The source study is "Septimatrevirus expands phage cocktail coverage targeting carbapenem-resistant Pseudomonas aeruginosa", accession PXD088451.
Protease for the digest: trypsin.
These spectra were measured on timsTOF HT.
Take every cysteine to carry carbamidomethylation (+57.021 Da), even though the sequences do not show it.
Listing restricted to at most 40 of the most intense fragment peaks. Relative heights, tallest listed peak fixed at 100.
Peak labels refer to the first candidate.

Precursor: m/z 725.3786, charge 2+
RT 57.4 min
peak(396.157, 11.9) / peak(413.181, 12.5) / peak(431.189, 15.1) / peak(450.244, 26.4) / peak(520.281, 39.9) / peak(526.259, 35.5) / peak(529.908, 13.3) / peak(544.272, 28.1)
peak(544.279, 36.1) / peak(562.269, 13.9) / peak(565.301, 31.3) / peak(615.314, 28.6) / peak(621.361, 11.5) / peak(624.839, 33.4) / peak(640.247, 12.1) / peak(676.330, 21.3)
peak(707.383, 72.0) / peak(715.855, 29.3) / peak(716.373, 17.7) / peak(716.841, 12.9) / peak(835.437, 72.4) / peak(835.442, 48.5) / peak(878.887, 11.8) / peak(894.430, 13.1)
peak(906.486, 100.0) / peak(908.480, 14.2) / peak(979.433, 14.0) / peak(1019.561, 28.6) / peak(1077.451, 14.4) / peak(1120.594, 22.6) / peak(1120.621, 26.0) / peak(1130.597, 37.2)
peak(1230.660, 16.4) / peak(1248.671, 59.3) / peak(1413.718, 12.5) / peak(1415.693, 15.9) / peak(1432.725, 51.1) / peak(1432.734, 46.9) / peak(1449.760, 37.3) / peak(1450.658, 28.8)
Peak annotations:
450.24,y3 +QFR
707.38,y6 +SVA
835.44,y7 +Q
906.49,y8 +A
1019.56,y9 +L
1120.62,y10 +T
1248.67,y11 +Q
624.84,y11++
431.19,b4
544.27,b5 +L
615.31,b6 +A
1230.66,y11-H2O
413.18,b4-H2O
526.26,b5-H2O
716.37,precursor-H2O++
Assignment: SNQTLAQSVAQFR
Confidence: 99%
Error: +3.8 ppm
Explained intensity: 47%
Neutral mass: 1448.743 Da
Stretches of unproven order: S1-N2, S8-A10, Q11-R13